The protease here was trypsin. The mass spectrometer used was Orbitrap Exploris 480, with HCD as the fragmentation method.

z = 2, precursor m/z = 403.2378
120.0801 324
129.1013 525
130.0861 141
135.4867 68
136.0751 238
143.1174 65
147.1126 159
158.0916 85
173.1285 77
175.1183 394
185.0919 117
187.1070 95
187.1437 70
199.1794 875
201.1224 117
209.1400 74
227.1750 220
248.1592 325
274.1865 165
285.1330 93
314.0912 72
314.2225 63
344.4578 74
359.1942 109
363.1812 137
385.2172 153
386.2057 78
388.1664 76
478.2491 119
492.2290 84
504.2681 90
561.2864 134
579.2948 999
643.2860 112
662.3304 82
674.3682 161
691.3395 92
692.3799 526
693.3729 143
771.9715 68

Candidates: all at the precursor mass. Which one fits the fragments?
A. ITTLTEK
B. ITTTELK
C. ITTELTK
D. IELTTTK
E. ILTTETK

E (ILTTETK).

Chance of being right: 99%
Identified fragments:
579.29: y5
199.18: a2
692.38: y6
129.10: y1-H2O
248.16: y2
227.18: b2
674.37: y6-H2O
147.11: y1
130.09: y1-NH3
561.29: y5-H2O
478.25: y4
359.19: y3-H2O